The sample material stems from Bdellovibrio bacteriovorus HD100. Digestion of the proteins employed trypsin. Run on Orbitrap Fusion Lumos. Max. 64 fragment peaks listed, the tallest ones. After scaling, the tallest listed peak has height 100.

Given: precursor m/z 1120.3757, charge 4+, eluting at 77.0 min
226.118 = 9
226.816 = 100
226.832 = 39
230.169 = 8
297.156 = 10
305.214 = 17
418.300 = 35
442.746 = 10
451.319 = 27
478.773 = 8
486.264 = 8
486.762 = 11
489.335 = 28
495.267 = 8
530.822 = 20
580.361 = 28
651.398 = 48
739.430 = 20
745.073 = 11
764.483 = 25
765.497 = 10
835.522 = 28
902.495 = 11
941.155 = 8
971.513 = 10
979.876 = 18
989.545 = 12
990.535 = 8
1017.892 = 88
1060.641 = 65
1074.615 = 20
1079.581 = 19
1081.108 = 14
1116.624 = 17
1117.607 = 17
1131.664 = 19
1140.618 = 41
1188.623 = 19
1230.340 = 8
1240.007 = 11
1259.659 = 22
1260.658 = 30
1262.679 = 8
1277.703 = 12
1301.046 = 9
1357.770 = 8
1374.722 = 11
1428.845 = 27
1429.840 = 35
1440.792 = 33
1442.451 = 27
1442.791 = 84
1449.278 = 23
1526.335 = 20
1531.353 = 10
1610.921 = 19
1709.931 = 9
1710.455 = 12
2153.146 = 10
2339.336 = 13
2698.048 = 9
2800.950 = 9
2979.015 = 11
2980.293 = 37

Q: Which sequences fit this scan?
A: [TMTpro]-LAYSYSAQAPLVDEEK[TMTpro]EK[TMTpro]DPSLAPQALAEK[TMTpro] - 99%

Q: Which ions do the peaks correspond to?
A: 451.319 y1, 580.361 y2, 651.398 y3, 764.483 y4, 835.522 y5, 1060.641 y7, 530.822 y7^2, 1131.664 y8, 1428.845 y11, 418.300 b1, 489.335 b2, 739.430 b4, 902.495 b5, 1188.623 b8, 1259.659 b9, 1116.624 b22^3, 1709.931 b23^2, 971.513 b6-18, 297.156 int. QAP, 305.214 intact tag, 1260.658 b9 isotope, 1429.840 y11 isotope

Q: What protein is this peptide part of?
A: 7-methyl-GTP pyrophosphatase (Bd2448, Q6MKE8), residues 22 to 51.